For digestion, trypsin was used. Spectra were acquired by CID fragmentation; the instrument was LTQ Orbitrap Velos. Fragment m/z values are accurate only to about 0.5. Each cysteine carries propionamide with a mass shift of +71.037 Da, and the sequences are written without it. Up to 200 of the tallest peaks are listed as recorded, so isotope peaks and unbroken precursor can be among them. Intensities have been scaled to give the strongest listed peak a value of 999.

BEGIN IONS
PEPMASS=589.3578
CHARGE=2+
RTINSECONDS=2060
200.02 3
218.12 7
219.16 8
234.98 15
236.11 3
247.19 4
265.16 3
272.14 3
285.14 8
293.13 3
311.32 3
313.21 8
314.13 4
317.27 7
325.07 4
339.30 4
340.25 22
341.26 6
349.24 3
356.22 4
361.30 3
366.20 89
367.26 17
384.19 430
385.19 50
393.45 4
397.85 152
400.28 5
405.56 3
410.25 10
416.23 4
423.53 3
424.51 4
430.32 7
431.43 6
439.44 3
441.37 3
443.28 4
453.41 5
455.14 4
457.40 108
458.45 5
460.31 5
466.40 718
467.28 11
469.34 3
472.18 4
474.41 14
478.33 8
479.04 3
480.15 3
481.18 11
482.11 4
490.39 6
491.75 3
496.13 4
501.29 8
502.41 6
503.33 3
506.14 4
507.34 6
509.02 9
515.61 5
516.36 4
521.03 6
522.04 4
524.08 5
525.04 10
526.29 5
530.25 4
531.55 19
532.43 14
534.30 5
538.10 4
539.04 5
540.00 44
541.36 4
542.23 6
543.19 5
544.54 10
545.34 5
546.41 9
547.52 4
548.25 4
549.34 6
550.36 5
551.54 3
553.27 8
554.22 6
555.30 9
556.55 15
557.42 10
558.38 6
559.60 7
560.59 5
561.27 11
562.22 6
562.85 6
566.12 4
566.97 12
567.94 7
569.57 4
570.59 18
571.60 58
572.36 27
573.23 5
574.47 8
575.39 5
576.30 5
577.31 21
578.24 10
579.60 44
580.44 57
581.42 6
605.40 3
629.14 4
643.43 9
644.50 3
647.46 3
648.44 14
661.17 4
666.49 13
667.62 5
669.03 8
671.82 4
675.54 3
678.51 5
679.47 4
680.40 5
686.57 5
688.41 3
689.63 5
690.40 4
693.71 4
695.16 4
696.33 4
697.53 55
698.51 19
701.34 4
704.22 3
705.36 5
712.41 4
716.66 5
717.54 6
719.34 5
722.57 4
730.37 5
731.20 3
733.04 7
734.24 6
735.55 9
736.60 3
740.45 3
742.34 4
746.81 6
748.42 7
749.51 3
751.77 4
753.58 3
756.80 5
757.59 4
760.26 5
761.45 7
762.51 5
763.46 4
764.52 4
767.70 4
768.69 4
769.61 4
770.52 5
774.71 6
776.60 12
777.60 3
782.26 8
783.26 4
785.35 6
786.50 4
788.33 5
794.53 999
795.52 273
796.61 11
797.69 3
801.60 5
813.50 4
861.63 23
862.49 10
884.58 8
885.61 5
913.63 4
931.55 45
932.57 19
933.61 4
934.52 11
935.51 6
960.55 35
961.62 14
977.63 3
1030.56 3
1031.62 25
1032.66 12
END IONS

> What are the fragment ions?
366.20 b3-H2O, 367.26 b3-H2O isotope, 384.19 b3, 385.19 b3 isotope, 397.85 y8²⁺, 457.40 y9-H2O²⁺, 466.40 y9²⁺, 540.00 y10²⁺, 580.44 parent-H2O²⁺, 697.53 y7, 698.51 y7 isotope, 794.53 y8, 795.52 y8 isotope, 861.63 b8, 862.49 b8 isotope, 931.55 y9, 932.57 y9 isotope, 960.55 b9, 961.62 b9 isotope, 1031.62 b10, 1032.66 b10 isotope

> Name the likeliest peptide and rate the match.
VFHPPVAIVAK
Chance of being right: 0.99

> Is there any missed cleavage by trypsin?
Zero missed sites.

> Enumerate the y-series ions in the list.
y7, y8, y9 and y10.